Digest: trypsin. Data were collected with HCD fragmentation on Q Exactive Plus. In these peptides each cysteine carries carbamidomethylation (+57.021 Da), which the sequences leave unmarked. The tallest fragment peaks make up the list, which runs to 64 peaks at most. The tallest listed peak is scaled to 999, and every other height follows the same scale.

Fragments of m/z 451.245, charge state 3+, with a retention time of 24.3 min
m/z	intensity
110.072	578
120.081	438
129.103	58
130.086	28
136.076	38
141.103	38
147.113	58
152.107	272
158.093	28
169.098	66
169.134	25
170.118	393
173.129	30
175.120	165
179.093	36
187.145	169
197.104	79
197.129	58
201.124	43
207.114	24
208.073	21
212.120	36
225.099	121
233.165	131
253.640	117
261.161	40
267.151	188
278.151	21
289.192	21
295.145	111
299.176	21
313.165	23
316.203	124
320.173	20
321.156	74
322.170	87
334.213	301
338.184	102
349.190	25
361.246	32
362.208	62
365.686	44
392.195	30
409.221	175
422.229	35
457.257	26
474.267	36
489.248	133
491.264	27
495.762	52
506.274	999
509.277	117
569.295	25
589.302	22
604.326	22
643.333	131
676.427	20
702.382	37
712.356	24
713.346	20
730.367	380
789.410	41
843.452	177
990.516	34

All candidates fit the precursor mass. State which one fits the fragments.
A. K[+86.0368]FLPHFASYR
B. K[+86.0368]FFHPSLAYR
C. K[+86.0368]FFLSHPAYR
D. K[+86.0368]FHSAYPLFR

The answer is C.

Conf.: fairly high, 90%
Identified fragments: immonium H at 110.072 | immonium F at 120.081 | immonium Y at 136.076 | int PA-CO at 141.103 | y1-NH3 at 158.093 | int PA at 169.098 | int LS-CO at 173.129 | y1 at 175.120 | a1 at 187.145 | int SH-CO at 197.104 | int LS at 201.124 | int SH at 225.099 | int FL-CO at 233.165 | y4^2+ at 253.640 | int FL at 261.161 | int FF-CO at 267.151 | int FF at 295.145 | y2-H2O at 320.173 | y2-NH3 at 321.156 | y5^2+ at 322.170 | a2 at 334.213 | y2 at 338.184 | b2 at 362.208 | y6^2+ at 365.686 | y3-NH3 at 392.195 | y3 at 409.221 | y7^2+ at 422.229 | y4-NH3 at 489.248 | b3-H2O at 491.264 | y8^2+ at 495.762 | y4 at 506.274 | b3 at 509.277 | y9^2+ at 569.295 | b9^2+ at 589.302 | y5 at 643.333 | y6-H2O at 712.356 | y6-NH3 at 713.346 | y6 at 730.367 | y7 at 843.452 | y8 at 990.516